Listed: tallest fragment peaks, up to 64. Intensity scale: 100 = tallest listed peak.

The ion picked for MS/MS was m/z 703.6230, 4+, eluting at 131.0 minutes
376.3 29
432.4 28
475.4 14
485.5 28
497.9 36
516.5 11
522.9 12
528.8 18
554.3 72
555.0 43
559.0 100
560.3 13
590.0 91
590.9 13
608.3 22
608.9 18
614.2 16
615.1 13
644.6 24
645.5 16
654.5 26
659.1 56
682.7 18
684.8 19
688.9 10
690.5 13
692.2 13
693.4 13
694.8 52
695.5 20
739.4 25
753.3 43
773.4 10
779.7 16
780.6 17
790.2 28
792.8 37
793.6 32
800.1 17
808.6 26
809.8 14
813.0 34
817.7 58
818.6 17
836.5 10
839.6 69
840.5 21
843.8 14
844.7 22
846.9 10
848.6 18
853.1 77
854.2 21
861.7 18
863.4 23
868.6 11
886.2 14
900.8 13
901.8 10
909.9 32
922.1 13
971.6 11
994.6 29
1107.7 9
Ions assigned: y1 +K(tmt) at 376.3; y2 +V at 475.4; y6++ at 485.5; y7++ +F at 559.0; y9++ +TV at 659.1; y11++ +TS at 753.3; y12++ +E at 817.7; y13++ +A at 853.1; y14++ +L at 909.9; b6 at 863.4; b7 +M at 994.6; b8 +L at 1107.7; b10++ +AE at 654.5; b14++ at 848.6; b15++ +F at 922.1; b14-H2O++ at 839.6
First choice: (tmt)-AITYNAMLAETSTVFHQNDVK(tmt) [0.99]
PTMs: a TMT 6/10/11-plex tag on the N-terminus and a TMT 6/10/11-plex tag on K21 | Elemental formula: C119[13C]8H201N29[15N]2O38S | Precursor error: -1.8 ppm | Explained intensity: 37% | Protein: Transmembrane protein 70, mitochondrial (TMEM70, Q9BUB7) | Protein's organism: Homo sapiens | Order taken from the database: A1-A6, T11-S12, T13-V14, H16-D19

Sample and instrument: Species: Homo sapiens. Proteolysis was carried out with trypsin. Acquired on Orbitrap Fusion Lumos with CID. The fragment scans are low resolution (about ±0.5 m/z).